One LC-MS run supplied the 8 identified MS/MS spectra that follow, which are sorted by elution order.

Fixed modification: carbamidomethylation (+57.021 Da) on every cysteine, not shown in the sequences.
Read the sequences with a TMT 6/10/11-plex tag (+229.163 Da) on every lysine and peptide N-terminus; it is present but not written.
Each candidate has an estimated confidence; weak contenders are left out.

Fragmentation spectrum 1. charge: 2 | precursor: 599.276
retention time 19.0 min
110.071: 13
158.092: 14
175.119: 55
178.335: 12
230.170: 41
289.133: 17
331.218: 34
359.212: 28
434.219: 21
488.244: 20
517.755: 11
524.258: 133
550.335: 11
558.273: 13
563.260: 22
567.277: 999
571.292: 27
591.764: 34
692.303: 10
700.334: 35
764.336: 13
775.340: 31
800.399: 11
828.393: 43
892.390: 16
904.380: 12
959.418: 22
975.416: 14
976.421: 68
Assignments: 175.119 [y1 +R], 434.219 [y3 +QM], 563.260 [y4 +E], 692.303 [y5 +E], 359.212 [b1 +E], 764.336 [b4 +M[+15.9949]EE], 892.390 [b5 +Q], 158.092 [y1-NH3], 289.133 [y2-NH3], 775.340 [y6-CH4SO], 571.292 [b3-CH4SO], 700.334 [b4-CH4SO], 828.393 [b5-CH4SO], 331.218 [a1], 567.277 [parent-CH4SO++], 230.170 [cleaved tag]
Best match: EM[+15.9949]EEQMR 90%

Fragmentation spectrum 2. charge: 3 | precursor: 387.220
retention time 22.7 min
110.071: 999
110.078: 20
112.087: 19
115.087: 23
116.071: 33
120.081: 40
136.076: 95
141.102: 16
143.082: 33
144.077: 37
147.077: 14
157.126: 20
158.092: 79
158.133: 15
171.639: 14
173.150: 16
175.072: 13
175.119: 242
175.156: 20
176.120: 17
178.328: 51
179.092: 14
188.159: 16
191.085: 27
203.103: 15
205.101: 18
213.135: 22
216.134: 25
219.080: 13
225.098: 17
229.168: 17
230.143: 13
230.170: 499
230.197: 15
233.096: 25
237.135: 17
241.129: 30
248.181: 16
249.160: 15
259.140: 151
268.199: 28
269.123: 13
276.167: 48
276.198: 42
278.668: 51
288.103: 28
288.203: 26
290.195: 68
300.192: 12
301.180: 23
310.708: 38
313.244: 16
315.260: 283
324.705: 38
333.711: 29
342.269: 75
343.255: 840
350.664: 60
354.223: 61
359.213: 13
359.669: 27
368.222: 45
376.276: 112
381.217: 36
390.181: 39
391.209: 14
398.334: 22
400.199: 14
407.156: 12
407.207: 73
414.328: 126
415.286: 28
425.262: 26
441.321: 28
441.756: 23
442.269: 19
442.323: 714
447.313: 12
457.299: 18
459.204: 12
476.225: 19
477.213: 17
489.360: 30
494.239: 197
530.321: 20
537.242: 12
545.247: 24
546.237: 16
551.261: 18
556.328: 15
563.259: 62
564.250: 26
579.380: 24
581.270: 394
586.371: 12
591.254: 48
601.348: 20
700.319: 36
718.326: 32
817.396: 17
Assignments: 175.119 [y1 +R], 276.167 [y2 +T], 407.207 [y3 +M], 494.239 [y4 +S], 581.270 [y5 +S], 718.326 [y6 +H], 359.669 [y6++], 817.396 [y7 +V], 343.255 [b1 +I], 442.323 [b2 +V], 579.380 [b3 +H], 290.195 [b3++], 333.711 [b4++ +S], 158.092 [y1-NH3], 259.140 [y2-NH3], 390.181 [y3-NH3], 476.225 [y4-H2O], 477.213 [y4-NH3], 563.259 [y5-H2O], 564.250 [y5-NH3], 700.319 [y6-H2O], 350.664 [y6-H2O++], 400.199 [y7-H2O++], 324.705 [b4-H2O++], 368.222 [b5-H2O++], 315.260 [a1], 414.328 [a2], 381.217 [parent-H2O+++], 147.077 [int(SS-CO)], 175.072 [int(SS)], 191.085 [int(SM-CO)], 205.101 [int(MT-CO)], 219.080 [int(SM)], 225.098 [int(HS)], 233.096 [int(MT)], 237.135 [int(VH)], 110.071 [imm. H], 112.087 [imm. R-NH3], 230.170 [cleaved tag]
Best match: IVHSSMTR 99%

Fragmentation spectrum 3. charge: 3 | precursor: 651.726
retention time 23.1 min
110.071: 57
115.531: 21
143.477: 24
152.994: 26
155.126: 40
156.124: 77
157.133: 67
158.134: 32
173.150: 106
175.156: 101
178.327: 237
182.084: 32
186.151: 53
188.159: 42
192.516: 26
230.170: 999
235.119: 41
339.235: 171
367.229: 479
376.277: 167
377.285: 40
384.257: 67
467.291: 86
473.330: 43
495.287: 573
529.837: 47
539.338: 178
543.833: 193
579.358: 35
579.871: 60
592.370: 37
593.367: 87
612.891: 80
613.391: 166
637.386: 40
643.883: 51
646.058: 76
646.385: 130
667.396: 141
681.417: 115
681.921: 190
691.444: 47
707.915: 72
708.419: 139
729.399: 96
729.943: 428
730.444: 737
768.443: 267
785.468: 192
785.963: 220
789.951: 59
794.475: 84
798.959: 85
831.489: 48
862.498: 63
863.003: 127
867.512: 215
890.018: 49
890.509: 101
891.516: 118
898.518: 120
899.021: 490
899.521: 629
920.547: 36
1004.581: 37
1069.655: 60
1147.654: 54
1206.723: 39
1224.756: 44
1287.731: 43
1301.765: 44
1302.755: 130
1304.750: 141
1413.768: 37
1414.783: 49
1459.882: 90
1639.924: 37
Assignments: 376.277 [y1 +K], 539.338 [y2 +Y], 667.396 [y3 +Q], 768.443 [y4 +T], 867.512 [y5 +V], 1224.756 [y6 +K], 612.891 [y6++], 681.417 [y7++ +H], 729.943 [y8++ +P], 367.229 [b1 +H], 495.287 [b2 +Q], 729.399 [b4 +PH], 543.833 [b5++ +K], 593.367 [b6++ +V], 643.883 [b7++ +T], 707.915 [b8++ +Q], 785.468 [y9-NH3++], 339.235 [a1], 467.291 [a2], 646.058 [parent-NH3+++], 691.444 [int(PHKV)], 920.547 [int(PHKVTQ)], 110.071 [imm. H], 230.170 [cleaved tag], 681.921 [y7++ isotope], 730.444 [y8++ isotope], 785.963 [y9-NH3++ isotope]
Best match: HQPHKVTQYK 99%

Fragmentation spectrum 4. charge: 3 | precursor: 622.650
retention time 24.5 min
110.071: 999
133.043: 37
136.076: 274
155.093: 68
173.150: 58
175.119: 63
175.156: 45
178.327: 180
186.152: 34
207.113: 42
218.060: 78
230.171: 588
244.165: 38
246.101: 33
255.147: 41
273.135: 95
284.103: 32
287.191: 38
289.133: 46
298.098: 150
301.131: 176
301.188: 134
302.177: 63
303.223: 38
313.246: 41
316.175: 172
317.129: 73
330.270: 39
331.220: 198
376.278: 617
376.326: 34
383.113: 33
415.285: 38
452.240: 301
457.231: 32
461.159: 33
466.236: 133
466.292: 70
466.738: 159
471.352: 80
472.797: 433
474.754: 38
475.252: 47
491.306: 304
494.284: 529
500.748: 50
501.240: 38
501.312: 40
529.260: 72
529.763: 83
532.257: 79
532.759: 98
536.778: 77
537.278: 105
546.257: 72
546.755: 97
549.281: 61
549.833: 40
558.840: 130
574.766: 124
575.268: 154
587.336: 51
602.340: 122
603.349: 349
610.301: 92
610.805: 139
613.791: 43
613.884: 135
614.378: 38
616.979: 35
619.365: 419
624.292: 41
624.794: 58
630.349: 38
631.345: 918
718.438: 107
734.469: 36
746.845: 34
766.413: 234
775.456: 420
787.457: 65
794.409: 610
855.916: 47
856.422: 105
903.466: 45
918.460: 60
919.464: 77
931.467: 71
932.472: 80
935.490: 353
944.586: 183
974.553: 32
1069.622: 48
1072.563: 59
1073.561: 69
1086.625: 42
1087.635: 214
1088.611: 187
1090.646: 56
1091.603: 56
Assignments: 376.278 [y1 +K], 491.306 [y2 +D], 619.365 [y3 +Q], 718.438 [y4 +V], 775.456 [y5 +G], 935.490 [y6 +C], 536.778 [y7++ +H], 331.220 [b1 +T], 494.284 [b2 +Y], 631.345 [b3 +H], 316.175 [b3++], 794.409 [b4 +Y], 931.467 [b5 +H], 466.236 [b5++], 546.257 [b6++ +C], 574.766 [b7++ +G], 602.340 [y3-NH3], 918.460 [y6-NH3], 457.231 [b5-H2O++], 303.223 [a1], 466.292 [a2], 603.349 [a3], 766.413 [a4], 616.979 [parent-NH3+++], 218.060 [int(CG)], 273.135 [int(YH-CO)], 298.098 [int(HC)], 301.131 [int(YH)], 317.129 [int(CGV)], 461.159 [int(YHC)], 110.071 [imm. H], 133.043 [imm. C(cam)], 136.076 [imm. Y], 230.171 [cleaved tag], 546.755 [b6++ isotope], 575.268 [b7++ isotope], 932.472 [b5 isotope]
Best match: TYHYHCGVQDK 99%

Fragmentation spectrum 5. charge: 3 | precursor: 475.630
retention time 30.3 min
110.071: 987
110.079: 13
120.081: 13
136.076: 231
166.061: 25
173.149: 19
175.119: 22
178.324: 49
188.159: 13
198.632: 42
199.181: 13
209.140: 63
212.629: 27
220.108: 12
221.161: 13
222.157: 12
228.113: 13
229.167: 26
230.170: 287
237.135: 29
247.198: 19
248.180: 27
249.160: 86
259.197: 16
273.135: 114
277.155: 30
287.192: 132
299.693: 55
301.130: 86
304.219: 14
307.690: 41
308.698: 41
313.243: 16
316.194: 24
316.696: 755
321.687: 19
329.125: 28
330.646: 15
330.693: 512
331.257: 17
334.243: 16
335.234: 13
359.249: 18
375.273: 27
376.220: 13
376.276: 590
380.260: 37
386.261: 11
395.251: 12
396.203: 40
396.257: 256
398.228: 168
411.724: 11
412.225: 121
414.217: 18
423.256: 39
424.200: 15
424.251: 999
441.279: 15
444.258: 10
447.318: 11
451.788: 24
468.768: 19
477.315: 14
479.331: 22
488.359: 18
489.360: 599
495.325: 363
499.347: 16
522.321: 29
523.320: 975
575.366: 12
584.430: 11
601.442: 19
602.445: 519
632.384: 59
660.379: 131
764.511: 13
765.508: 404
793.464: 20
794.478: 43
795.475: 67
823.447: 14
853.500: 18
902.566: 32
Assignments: 376.276 [y1 +K], 489.360 [y2 +I], 602.445 [y3 +L], 765.508 [y4 +Y], 902.566 [y5 +H], 451.788 [y5++], 287.192 [b1 +G], 424.251 [b2 +H], 212.629 [b2++], 523.320 [b3 +V], 660.379 [b4 +H], 330.693 [b4++], 823.447 [b5 +Y], 412.225 [b5++], 468.768 [b6++ +L], 359.249 [y1-NH3], 584.430 [y3-H2O], 321.687 [b4-H2O++], 259.197 [a1], 396.257 [a2], 495.325 [a3], 632.384 [a4], 209.140 [int(HV-CO)], 237.135 [int(HV)], 249.160 [int(YL-CO)], 273.135 [int(HY-CO)], 277.155 [int(YL)], 301.130 [int(HY)], 414.217 [int(HYL)], 110.071 [imm. H], 136.076 [imm. Y], 230.170 [cleaved tag]
Best match: GHVHYLIK 99%

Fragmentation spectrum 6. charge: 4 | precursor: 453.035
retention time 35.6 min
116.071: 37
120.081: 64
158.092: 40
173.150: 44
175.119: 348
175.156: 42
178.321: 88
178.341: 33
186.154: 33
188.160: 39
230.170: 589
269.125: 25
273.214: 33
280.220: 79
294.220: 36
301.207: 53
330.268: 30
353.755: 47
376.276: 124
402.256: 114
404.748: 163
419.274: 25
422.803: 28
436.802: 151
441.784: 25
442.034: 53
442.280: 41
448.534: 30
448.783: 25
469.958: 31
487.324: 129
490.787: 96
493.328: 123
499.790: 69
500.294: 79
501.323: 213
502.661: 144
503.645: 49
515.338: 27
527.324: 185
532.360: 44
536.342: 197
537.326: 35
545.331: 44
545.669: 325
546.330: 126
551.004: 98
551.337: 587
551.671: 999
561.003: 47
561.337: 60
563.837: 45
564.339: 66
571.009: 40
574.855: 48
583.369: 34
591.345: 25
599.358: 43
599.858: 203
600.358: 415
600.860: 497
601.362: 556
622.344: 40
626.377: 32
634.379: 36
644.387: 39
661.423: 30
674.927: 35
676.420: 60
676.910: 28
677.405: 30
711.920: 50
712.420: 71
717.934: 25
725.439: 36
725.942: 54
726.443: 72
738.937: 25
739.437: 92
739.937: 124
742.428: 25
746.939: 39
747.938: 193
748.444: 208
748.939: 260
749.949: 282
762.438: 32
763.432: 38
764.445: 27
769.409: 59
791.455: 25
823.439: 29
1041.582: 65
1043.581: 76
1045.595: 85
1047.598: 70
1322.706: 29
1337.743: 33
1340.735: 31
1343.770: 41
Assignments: 175.119 [y1 +R], 661.423 [y3 +KE], 404.748 [y4++ +F], 469.958 [y7+++ +LKE], 503.645 [y8+++ +T], 301.207 [b1 +A], 402.256 [b2 +T], 515.338 [b3 +L], 436.802 [b4++ +K], 501.323 [b5++ +E], 574.855 [b6++ +F], 502.661 [b7+++ +K], 545.669 [b8+++ +E], 158.092 [y1-NH3], 644.387 [y3-NH3], 791.455 [y4-NH3], 273.214 [a1], 448.534 [parent-H2O++++], 448.783 [parent-NH3++++], 120.081 [imm. F], 230.170 [cleaved tag]
Best match: ATLKEFKER 99%

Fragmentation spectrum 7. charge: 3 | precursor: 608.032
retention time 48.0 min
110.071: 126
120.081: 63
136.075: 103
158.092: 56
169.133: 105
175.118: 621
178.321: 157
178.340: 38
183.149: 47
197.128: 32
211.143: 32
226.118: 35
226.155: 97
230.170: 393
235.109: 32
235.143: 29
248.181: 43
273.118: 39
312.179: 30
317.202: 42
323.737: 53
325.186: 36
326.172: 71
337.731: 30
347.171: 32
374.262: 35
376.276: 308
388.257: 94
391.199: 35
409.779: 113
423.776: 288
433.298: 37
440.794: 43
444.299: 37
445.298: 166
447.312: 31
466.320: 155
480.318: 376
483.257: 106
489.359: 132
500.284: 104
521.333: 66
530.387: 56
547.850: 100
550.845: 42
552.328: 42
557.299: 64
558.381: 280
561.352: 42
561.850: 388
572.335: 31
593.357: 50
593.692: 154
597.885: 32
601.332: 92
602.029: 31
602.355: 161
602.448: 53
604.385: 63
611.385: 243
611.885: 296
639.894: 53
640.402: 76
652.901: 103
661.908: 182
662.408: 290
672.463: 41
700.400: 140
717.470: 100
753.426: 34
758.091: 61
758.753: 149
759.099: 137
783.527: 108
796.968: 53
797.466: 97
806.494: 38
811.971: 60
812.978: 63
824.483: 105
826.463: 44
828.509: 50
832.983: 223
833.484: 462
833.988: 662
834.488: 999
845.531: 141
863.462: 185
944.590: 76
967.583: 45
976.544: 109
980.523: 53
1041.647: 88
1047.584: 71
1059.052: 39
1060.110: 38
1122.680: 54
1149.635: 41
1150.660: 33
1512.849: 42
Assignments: 175.118 [y1 +R], 500.284 [y4 +PLD], 601.332 [y5 +T], 700.400 [y6 +V], 863.462 [y7 +Y], 976.544 [y8 +L], 1047.584 [y9 +A], 317.202 [b1 +S], 337.731 [b2++ +K], 388.257 [b3++ +T], 423.776 [b4++ +A], 480.318 [b5++ +L], 1122.680 [b6 +Y], 561.850 [b6++], 611.385 [b7++ +V], 661.908 [b8++ +T], 824.483 [b11++ +PLD], 158.092 [y1-NH3], 273.118 [y2-NH3], 483.257 [y4-NH3], 652.901 [b8-H2O++], 602.029 [parent-H2O+++], 602.355 [parent-NH3+++], 326.172 [int(PLD)], 136.075 [imm. Y], 230.170 [cleaved tag], 611.885 [b7++ isotope], 662.408 [b8++ isotope]
Best match: SKTALYVTPLDR 99%

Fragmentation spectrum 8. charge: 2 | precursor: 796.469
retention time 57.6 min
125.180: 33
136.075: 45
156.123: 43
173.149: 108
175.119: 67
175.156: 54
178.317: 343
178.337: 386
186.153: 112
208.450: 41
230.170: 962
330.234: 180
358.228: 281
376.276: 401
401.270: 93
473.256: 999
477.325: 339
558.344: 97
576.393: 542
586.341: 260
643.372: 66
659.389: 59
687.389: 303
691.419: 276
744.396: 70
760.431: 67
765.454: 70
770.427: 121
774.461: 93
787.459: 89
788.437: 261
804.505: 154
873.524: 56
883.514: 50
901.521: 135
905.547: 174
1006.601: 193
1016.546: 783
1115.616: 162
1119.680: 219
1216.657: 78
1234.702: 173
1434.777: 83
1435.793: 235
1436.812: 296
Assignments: 376.276 [y1 +K], 477.325 [y2 +T], 576.393 [y3 +V], 691.419 [y4 +D], 804.505 [y5 +L], 905.547 [y6 +T], 1006.601 [y7 +T], 1119.680 [y8 +L], 1234.702 [y9 +D], 358.228 [b1 +Q], 473.256 [b2 +D], 586.341 [b3 +L], 687.389 [b4 +T], 788.437 [b5 +T], 901.521 [b6 +L], 1016.546 [b7 +D], 1115.616 [b8 +V], 1216.657 [b9 +T], 770.427 [b5-H2O], 883.514 [b6-H2O], 330.234 [a1], 558.344 [a3], 659.389 [a4], 873.524 [a6], 787.459 [parent-H2O++], 230.170 [cleaved tag]
Best match: QDLTTLDVTK 99%

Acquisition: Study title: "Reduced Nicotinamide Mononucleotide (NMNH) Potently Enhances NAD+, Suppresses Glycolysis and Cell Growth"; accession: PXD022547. The biological source of the sample is Homo sapiens. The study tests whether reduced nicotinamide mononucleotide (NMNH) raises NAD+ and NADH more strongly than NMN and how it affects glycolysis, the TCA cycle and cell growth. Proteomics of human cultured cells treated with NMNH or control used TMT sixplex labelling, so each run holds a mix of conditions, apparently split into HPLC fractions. Conditions of this sample: material: cultured cells. Proteins were cut into peptides with trypsin. The mass spectrometer used was Orbitrap Fusion Lumos, with HCD as the fragmentation method.